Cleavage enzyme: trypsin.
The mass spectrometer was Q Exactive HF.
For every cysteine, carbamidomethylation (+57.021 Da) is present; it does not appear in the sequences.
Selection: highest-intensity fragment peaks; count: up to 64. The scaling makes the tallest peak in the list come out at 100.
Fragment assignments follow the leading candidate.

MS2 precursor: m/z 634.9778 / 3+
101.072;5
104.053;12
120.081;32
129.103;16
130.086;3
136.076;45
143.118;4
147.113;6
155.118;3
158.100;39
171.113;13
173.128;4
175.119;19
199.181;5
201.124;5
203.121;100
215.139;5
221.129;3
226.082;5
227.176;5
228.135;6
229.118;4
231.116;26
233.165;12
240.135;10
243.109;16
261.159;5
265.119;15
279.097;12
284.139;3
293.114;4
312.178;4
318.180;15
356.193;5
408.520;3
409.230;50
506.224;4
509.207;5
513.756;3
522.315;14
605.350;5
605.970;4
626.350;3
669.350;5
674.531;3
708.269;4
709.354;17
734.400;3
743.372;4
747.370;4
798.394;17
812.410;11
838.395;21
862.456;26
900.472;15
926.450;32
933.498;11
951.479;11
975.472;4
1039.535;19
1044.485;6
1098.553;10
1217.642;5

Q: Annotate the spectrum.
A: a2 at 203.12, y3 at 409.23, immonium Y at 136.08, y7 at 926.45, y7-CH4SO at 862.46, b2 at 231.12, y8 at 1039.54, y1 at 175.12, y6 at 798.39, NQ internal at 243.11, y4 at 522.32, immonium M at 104.05, YD internal at 279.10, IN internal at 228.14, INQ internal at 356.19, immonium Q at 101.07, b4 at 509.21, y5-CH4SO at 605.35, y5 at 669.35, DI-CO internal at 201.12, y10-CH4SO at 1217.64, y2 at 312.18, YDIN internal at 506.22, DI internal at 229.12, y6-CH4SO at 734.40

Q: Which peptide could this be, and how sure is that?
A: MVYDINQIQEM(+15.99)LPHR
Posterior probability: 99%

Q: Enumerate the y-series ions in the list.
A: y1, y2, y3, y4, y5, y6, y7 and y8.

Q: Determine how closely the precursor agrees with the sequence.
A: Taking 634.9782 as the calculated m/z, the error equals -0.6 ppm.